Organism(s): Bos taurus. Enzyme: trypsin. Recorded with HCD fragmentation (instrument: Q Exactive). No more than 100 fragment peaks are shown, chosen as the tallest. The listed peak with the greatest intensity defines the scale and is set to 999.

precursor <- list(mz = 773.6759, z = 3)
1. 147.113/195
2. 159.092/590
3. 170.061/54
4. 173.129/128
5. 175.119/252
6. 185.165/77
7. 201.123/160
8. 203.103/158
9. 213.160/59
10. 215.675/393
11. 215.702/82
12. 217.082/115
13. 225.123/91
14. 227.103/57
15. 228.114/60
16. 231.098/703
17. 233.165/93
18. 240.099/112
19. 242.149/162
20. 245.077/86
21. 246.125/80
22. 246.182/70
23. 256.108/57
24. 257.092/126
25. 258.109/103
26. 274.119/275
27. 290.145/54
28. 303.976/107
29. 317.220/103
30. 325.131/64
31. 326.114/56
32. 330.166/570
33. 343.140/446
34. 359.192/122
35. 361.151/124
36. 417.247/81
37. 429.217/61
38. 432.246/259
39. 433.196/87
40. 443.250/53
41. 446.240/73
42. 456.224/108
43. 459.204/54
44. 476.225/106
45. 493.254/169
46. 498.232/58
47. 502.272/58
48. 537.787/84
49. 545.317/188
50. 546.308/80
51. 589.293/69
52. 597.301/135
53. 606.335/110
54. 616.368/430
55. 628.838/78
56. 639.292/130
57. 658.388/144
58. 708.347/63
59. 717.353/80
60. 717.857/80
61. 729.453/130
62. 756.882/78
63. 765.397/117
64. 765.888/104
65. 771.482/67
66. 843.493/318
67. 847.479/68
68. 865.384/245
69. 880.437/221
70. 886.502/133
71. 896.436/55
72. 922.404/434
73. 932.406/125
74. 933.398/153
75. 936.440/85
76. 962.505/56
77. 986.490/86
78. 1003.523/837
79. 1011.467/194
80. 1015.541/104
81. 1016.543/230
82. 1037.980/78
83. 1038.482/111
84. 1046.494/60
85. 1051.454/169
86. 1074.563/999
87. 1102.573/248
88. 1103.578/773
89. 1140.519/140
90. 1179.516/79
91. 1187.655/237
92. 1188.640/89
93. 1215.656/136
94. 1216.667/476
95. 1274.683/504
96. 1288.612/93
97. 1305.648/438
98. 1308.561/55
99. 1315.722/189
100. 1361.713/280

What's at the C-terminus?
Arginine [R].

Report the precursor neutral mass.
2318.006 Da. Working: subtract the proton mass 1.00728 from the m/z, then multiply by 3.

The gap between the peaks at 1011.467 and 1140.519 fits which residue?
The two peaks differ by 129.052; this matches glutamate (E), residue mass 129.043.

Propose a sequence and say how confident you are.
DEPRVPWMEQEGPEYWDR (confidence 99%)

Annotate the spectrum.
159.09 imm(W); 175.12 y1; 217.08 a2; 245.08 b2; 290.15 y2; 433.20 y6(2+); 459.20 y3-NH3; 476.23 y3; 498.23 b4; 597.30 b5; 639.29 y4; 865.38 y6; 880.44 b7; 922.40 y7; 1011.47 b8; 1037.98 y16(2+); 1038.48 y16(2+) iso1; 1051.45 y8; 1140.52 b9; 1179.52 y9; 1308.56 y10
Apparently also in the isolation window: TEVLSEDLLQIER (2+, m/z 772.91): 231.10 b2; 330.17 b3; 417.25 y3; 443.25 b4; 658.39 y5; 886.50 y7; 1015.54 y8; 1102.57 y9; 1215.66 y10